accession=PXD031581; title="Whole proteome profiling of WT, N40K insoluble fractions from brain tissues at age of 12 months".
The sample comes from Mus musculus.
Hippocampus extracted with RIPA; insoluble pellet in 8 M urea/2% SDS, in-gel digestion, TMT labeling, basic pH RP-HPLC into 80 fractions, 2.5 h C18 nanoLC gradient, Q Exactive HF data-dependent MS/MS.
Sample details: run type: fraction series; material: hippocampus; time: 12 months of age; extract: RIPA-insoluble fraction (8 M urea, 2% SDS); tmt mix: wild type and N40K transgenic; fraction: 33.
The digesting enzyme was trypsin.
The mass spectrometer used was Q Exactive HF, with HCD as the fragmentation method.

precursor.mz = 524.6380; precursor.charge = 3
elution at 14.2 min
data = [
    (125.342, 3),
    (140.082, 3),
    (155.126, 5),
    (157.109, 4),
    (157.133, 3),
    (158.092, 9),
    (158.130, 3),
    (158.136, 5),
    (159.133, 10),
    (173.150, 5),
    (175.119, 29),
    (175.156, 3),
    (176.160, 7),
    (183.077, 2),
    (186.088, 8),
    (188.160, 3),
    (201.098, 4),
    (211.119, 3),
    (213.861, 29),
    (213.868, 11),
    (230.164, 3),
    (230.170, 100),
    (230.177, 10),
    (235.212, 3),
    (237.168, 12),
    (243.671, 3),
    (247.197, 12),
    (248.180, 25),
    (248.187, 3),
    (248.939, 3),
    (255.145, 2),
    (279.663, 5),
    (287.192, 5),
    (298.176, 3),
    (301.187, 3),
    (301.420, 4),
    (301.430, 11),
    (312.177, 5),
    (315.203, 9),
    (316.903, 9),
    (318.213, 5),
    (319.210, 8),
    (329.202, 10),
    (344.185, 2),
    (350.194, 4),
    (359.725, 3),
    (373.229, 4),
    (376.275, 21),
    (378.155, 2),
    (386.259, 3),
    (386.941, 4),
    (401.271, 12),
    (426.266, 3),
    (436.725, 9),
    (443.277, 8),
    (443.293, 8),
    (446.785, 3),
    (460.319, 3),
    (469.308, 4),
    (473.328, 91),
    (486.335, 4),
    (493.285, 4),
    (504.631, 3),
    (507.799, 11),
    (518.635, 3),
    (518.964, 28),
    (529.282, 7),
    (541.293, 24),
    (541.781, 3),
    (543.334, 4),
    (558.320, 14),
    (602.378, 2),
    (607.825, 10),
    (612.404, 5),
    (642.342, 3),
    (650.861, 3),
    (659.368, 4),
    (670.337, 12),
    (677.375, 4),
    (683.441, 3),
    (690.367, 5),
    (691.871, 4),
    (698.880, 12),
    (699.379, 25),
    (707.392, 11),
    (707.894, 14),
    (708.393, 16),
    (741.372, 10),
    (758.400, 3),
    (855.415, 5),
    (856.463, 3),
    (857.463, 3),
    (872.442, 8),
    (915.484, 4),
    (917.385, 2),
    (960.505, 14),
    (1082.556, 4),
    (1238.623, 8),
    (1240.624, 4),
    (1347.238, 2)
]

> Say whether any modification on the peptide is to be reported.
Yes, list a TMT 6/10/11-plex tag on the N-terminus and a TMT 6/10/11-plex tag on K10.

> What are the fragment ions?
y1 +K[TMT6plex]: 376.275
y2 +P: 473.328
y2²⁺: 237.168
y6²⁺: 443.277
y7²⁺ +E: 507.799
b1 +[TMT6plex]-G: 287.192
b2 +R: 443.293
b3 +D: 558.320
b3²⁺: 279.663
b4²⁺ +E: 344.185
b5 +A: 758.400
b6 +N: 872.442
b6²⁺: 436.725
y3-NH3: 612.404
y4-NH3: 683.441
b2-NH3: 426.266
b3-NH3: 541.293
b4-NH3: 670.337
b5-NH3: 741.372
b6-NH3: 855.415
b8-NH3: 1082.556
b8-NH3²⁺: 541.781
prec-H2O³⁺: 518.635
prec-NH3³⁺: 518.964
whole tag: 230.170

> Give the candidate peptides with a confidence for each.
[TMT6plex]-GRDEANARPK[TMT6plex], 99%

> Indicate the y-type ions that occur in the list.
y1, y2, y6 and y7.

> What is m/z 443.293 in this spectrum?
The identity of the m/z 443.293 peak is b2: the first 2 residues (GR), charge 1+.

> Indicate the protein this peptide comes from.
G-protein coupled receptor-associated sorting protein 2 (Gprasp2, Q8BUY8), residues 301 to 310.

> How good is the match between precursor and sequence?
The calculated m/z comes out at 524.6388, for an error of -1.5 ppm.